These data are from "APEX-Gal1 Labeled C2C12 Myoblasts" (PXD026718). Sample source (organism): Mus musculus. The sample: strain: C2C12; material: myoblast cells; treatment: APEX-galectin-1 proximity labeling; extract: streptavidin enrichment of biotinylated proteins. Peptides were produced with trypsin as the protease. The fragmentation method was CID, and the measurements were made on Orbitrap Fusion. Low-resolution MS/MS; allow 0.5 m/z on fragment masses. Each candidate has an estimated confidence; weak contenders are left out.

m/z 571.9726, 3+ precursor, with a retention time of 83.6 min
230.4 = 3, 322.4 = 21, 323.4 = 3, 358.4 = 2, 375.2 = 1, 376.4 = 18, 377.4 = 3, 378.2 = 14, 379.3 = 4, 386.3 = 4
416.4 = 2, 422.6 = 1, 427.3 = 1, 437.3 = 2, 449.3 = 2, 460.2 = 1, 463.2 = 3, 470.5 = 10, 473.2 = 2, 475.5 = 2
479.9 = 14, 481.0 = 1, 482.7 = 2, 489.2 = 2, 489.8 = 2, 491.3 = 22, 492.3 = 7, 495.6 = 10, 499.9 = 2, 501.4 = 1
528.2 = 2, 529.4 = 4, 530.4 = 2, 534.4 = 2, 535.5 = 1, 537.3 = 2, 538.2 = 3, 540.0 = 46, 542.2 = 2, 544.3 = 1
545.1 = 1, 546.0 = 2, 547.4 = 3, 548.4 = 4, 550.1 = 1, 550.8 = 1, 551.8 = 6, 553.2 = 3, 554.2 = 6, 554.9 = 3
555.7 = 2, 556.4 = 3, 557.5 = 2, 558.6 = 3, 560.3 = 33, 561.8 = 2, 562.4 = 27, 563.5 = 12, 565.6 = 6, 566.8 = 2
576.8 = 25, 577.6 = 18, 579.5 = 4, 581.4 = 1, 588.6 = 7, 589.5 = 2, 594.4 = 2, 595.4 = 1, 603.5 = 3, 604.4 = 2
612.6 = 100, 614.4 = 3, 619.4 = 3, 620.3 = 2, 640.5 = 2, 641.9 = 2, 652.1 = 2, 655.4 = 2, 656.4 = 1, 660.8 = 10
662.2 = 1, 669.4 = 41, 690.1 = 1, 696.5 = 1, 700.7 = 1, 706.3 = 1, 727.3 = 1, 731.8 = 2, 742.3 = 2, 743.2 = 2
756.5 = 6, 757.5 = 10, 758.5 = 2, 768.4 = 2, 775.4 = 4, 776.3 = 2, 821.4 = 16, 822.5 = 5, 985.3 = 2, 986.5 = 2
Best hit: DDFIAGRPTTTYK(+229.16) [99%]
Elemental formula: C74[13C]4H121N18[15N]O24 | Backbone bonds with an ion: 8 of 12 | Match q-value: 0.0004 | Organism: Mus musculus | Neutral mass: 1712.896 Da
What each peak is: y1 376.4; y6++ 470.5; y7++ 548.4; y8++ 576.8; y9++ 612.6; y11+++ 495.6; b3 378.2; b4 491.3; b5 562.4; b6 619.4; b7 775.4; b11++ 588.6; b7-H2O 757.5; b12-H2O++ or y10-NH3++ 660.8; y1 M+1 377.4; b3 M+1 379.3; b4 M+1 492.3; b5 M+1 563.5; b7-H2O M+1 758.5; b7 M+1 776.3